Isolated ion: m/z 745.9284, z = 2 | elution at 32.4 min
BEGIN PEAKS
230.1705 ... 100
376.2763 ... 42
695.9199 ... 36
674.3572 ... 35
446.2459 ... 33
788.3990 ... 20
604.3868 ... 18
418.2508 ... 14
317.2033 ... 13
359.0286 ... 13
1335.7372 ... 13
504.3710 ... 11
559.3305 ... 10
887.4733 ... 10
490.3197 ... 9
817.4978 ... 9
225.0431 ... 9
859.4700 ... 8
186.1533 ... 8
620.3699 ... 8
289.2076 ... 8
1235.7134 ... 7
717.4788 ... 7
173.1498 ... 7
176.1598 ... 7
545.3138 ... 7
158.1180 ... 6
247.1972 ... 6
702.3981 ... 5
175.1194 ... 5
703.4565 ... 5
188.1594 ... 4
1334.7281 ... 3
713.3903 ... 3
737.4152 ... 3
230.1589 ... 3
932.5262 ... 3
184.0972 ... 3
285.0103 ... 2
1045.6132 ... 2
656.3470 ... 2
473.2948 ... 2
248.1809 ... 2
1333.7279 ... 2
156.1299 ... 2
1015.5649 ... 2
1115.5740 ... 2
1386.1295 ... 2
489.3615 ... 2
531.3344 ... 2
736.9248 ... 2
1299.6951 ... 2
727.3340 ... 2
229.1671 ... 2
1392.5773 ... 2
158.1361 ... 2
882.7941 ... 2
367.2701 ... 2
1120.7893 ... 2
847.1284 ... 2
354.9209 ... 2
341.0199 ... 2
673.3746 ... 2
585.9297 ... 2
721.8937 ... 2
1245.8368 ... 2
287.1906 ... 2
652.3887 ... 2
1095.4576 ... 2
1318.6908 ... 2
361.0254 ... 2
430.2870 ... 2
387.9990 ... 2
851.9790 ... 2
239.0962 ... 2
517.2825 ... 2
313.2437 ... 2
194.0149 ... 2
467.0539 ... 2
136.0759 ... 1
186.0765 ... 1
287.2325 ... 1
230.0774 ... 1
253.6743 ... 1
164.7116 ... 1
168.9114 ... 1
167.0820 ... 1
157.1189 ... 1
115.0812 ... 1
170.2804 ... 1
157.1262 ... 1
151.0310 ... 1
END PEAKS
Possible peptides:
1. [+229.1629]-SEIDNVK[+100.0160]K[+229.1629]	0.90
Modified residues: a TMT 6/10/11-plex tag on the N-terminus, succinylation on K7 and a TMT 6/10/11-plex tag on K8
Molecular formula: C59[13C]8H113N13[15N]2O22
Theoretical neutral mass: 1489.8394 Da
Mass error: +1.9 ppm
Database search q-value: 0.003
Order taken from the database: none
Peak assignments: 230.1705 intact tag, 289.2076 a1, 317.2033 b1, 376.2763 y1, 418.2508 a2, 446.2459 b2, 531.3344 a3, 559.3305 b3, 604.3868 y2, 656.3470 b4-H2O, 674.3572 b4, 703.4565 y3, 736.9248 precursor-H2O 2+, 737.4152 precursor-NH3 2+, 788.3990 b5, 817.4978 y4, 859.4700 a6, 887.4733 b6, 932.5262 y5, 1045.6132 y6, 1115.5740 b7

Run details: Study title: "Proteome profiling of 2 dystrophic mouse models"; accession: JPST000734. Organism: Mus musculus. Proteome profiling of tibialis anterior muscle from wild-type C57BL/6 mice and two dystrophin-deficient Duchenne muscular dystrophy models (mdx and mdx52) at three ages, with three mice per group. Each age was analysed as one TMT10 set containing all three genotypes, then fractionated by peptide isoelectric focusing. Recorded for this sample: strain: C57BL/6 background; material: tibialis anterior muscle; health: mixed: healthy and Duchenne muscular dystrophy models; time: 80 weeks of age; multiplexed genotypes: wild type, mdx, mdx52 (3 mice each); fraction: IEF fraction 27. Protease used: trypsin. Instrument and fragmentation method: Q Exactive, HCD.